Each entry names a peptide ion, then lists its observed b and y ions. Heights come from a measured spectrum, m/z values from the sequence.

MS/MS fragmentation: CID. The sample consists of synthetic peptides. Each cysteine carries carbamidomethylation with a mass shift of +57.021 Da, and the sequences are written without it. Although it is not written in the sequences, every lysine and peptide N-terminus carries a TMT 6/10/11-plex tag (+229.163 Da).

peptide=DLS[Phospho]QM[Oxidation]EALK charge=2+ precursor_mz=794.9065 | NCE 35
• 376.28:100 <y1>
• 560.40:90 <y3>
• 345.20:89 <b1>
• 964.53:74 <y6>
• 1213.54:62 <b8>
• 458.28:54 <b2>
• 489.36:51 <y2>
• 900.37:49 <b5>
• 689.44:39 <y4>
• 1029.42:36 <b6>
• 836.47:33 <y5>
• 1100.45:27 <b7>
• 1244.62:27 <y8>
• 1131.53:22 <y7>
• 625.28:7 <b3>
• 566.27:5 <y7^2>
• 622.81:3 <y8^2>

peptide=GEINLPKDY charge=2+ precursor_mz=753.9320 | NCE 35
• 663.40:100 <b8^2>
• 643.36:25 <b4>
• 416.23:13 <b2>
• 605.88:11 <b7^2>
• 756.45:11 <b5>
• 978.55:11 <y6>
• 1091.63:9 <y7>
• 529.32:7 <b3>
• 864.50:7 <y5>
• 654.37:4 <y3>
• 287.19:2 <b1>
• 546.32:1 <y7^2>
• 1220.67:1 <y8>

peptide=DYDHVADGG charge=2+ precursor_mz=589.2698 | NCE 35
• 523.24:100 <b7^2>
• 380.68:65 <b4^2>
• 430.21:47 <b5^2>
• 465.73:46 <b6^2>
• 551.75:31 <b8^2>
• 760.35:26 <b4>
• 623.29:17 <b3>
• 859.41:17 <b5>
• 555.25:6 <y6>
• 418.19:4 <y5>
• 248.09:3 <y3>
• 345.20:3 <b1>
• 319.12:2 <y4>
• 417.17:2 <y8^2>
• 508.26:2 <b2>
• 930.45:1 <b6>

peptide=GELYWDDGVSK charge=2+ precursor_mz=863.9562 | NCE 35
• 619.40:100 <y4>
• 1108.51:86 <b7>
• 993.49:64 <b6>
• 734.42:56 <y5>
• 692.38:25 <b4>
• 529.32:16 <b3>
• 1035.53:16 <y7>
• 416.23:14 <b2>
• 463.31:13 <y2>
• 849.45:11 <y6>
• 878.46:9 <b5>
• 1198.59:9 <y8>
• 376.28:8 <y1>
• 1264.60:5 <b9>
• 1311.68:5 <y9>
• 562.38:3 <y3>
• 1165.54:3 <b8>
• 1351.64:3 <b10>
• 287.19:2 <b1>

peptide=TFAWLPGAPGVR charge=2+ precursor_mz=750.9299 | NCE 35
• 653.37:100 <y7>
• 848.49:73 <b5>
• 735.40:48 <b4>
• 549.32:40 <b3>
• 952.54:38 <y9>
• 766.46:28 <y8>
• 1023.57:27 <y10>
• 1170.64:26 <y11>
• 478.29:22 <b2>
• 1073.60:18 <b8>
• 331.21:15 <y3>
• 428.26:13 <y4>
• 1002.56:6 <b7>
• 556.32:5 <y6>
• 1326.74:4 <b11>
• 499.30:2 <y5>
• 945.54:1 <b6>

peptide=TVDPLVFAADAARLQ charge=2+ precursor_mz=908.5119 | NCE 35
• 1271.71:100 <y12>
• 545.31:80 <b3>
• 558.34:26 <y5>
• 1258.69:18 <b10>
• 854.52:13 <b6>
• 778.94:11 <b13^2>
• 962.51:10 <y9>
• 755.45:7 <b5>
• 430.29:6 <b2>
• 1386.74:6 <y13>
• 331.22:5 <b1>
• 1001.59:5 <b7>
• 835.48:4 <b14^2>
• 1061.57:4 <y10>
• 1485.81:4 <y14>
• 815.44:3 <y8>
• 1072.62:3 <b8>
• 673.36:2 <y6>
• 744.40:2 <y7>
• 1143.66:2 <b9>
• 642.37:1 <b4>
• 1174.66:1 <y11>
• 1329.73:1 <b11>